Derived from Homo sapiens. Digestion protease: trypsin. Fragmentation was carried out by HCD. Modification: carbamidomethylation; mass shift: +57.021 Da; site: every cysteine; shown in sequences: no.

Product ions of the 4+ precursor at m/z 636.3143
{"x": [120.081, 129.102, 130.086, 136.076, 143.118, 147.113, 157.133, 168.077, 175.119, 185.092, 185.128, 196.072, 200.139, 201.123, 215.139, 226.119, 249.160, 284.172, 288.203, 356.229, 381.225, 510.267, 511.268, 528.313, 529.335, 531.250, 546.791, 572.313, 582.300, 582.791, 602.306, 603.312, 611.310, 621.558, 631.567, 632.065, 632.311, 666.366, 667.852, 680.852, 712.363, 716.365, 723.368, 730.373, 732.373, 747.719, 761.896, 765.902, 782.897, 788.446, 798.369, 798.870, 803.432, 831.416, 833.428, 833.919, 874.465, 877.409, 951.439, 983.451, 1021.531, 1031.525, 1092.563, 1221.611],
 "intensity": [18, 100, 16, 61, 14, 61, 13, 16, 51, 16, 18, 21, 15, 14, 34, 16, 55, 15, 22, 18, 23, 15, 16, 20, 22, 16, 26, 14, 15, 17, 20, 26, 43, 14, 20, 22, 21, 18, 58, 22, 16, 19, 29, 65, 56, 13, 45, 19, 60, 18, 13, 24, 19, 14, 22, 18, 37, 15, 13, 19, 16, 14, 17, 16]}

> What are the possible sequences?
  KNLTASDM(ox)TTELEAFAHRPEHK (prob. 0.99)

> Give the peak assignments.
129.10 is y1-H2O+, 730.37 is b7+, 147.11 is y1+, 782.90 is y13++, 667.85 is y11++, 732.37 is y12++, 611.31 is y10++, 874.47 is y7+, 215.14 is internal LT, 723.37 is y12-H2O++, 546.79 is y9++, 833.43 is y14++, 602.31 is y10-H2O++, 528.31 is b5+, 803.43 is y6+, 666.37 is y5+, 356.23 is b3+, 120.08 is immonium F, 1092.56 is y9+, 531.25 is b10-H2O++, 511.27 is y8++, 1021.53 is y8+, 712.36 is b7-H2O+, 226.12 is b2-NH3+, 1221.61 is y10+, 130.09 is y1-NH3+, 877.41 is b8+, 284.17 is y2+, 510.27 is y4+

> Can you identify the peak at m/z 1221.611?
The annotation at m/z 1221.611 is y10+, which stands for the last 10 residues (EAFAHRPEHK), charge 1+.

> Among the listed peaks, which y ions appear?
y1, y2, y4, y5, y6, y7, y8, y9, y10, y11, y12, y13 and y14.